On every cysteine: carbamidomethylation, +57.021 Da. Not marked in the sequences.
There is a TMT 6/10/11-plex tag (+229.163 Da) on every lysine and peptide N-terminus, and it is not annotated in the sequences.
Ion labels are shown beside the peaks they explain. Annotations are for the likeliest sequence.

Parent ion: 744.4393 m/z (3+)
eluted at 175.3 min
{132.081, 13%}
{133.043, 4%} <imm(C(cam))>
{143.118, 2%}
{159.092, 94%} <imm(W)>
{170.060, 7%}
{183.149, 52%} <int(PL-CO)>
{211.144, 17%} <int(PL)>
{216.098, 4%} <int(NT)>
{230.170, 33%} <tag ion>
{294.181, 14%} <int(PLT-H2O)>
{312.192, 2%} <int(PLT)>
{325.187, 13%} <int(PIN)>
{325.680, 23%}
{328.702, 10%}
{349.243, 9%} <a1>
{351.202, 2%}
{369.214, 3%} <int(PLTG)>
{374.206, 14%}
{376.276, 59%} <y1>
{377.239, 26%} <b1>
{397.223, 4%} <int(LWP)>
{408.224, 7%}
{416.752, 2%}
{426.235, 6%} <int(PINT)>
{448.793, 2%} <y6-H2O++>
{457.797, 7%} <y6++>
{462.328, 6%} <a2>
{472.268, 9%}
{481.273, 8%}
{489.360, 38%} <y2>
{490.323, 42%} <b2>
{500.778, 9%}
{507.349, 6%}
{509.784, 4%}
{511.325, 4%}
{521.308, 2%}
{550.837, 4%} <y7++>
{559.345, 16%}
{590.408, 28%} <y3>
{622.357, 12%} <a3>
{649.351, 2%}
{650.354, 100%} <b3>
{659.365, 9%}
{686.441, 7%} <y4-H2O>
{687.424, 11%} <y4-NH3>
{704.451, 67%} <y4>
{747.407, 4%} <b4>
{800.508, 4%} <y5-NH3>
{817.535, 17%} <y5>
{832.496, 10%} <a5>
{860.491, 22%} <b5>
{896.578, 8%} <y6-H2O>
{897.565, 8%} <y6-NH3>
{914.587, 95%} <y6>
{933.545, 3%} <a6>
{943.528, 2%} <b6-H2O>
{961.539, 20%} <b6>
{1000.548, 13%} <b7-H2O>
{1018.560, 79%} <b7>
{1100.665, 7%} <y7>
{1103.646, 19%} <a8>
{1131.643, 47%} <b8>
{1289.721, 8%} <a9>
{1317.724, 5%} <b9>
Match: FICPLTGLWPINTLK
Confidence in the match: confident, 99%
Could also be: none found
Molecular formula: C101[13C]8H173N21[15N]2O24S
Theoretical neutral mass: 2230.2954 Da
Matched intensity: 88%
From protein: Beta-2-glycoprotein 1 (APOH, P02749)
Position in protein: 64-78
Measured neutral mass: 2230.296 Da

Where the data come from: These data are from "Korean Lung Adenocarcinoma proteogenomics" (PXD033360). The sample originates from Homo sapiens. Recorded for this sample: material: lung tissue; clinical group: never-smoker lung adenocarcinoma without EGFR or ALK alteration; extract: tryptic peptides, high-pH reversed-phase fraction, global proteome; fraction: 12. Protease for the digest: trypsin. Measured on Q Exactive (HCD).